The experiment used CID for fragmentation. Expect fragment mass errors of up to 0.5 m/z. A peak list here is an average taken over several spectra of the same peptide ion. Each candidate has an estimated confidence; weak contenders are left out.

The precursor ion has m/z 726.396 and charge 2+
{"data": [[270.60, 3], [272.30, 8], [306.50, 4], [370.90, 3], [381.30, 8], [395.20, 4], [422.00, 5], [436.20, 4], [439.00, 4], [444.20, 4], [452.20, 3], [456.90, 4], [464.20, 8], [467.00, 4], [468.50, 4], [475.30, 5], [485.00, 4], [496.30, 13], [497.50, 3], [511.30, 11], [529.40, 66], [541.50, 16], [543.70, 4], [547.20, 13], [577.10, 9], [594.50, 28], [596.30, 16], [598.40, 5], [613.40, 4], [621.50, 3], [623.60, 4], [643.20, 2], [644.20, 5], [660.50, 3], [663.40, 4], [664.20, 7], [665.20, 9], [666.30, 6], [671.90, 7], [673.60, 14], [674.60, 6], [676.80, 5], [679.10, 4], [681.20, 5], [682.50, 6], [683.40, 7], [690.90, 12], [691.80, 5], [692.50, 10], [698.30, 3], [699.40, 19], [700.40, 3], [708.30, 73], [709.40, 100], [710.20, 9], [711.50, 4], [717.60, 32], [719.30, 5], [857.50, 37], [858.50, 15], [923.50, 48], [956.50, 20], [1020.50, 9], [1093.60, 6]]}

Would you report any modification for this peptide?
No, nothing to report.

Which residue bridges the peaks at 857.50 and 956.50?
It works out to 99.00, which fits valine (V) (residue mass 99.07).

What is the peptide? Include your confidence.
SGTIHVGTGLPPTSK, almost certain

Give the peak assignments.
529.40 = y_5; 699.40 = y_7; 857.50 = y_9; 956.50 = y_10; 1093.60 = y_11; 547.20 = y_11^2+; 496.30 = b_5; 923.50 = b_10; 1020.50 = b_11; 511.30 = y_5-H2O; 717.60 = parent-H2O^2+; 700.40 = y_7 13C; 858.50 = y_9 13C

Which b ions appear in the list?
b5, b10 and b11.